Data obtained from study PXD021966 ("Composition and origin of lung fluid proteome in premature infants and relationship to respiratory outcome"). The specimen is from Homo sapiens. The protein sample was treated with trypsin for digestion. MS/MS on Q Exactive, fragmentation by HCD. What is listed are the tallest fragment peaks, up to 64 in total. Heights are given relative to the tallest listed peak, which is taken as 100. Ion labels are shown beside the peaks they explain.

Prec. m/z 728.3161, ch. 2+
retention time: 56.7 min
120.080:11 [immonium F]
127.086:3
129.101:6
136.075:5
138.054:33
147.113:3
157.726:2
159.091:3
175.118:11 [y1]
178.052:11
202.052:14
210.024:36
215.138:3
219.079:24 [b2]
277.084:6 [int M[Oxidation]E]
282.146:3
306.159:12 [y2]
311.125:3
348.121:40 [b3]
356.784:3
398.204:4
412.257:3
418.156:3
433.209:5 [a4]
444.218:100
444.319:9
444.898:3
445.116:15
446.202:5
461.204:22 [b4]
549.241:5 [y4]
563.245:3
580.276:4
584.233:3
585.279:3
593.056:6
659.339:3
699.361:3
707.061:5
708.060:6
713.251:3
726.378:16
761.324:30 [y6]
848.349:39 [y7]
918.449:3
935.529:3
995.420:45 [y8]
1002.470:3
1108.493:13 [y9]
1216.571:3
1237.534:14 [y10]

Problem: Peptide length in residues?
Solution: 12 amino acid residues.

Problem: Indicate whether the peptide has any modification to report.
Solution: Yes, it has oxidation on M2.

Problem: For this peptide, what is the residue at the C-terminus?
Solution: Arginine (R)

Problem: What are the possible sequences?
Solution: AM[Oxidation]ELFSPDQDMR (0.99)

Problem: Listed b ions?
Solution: b2, b3 and b4.

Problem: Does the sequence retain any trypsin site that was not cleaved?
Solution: Zero.

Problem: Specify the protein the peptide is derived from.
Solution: Uteroglobin (SCGB1A1, P11684), residues 45 to 56.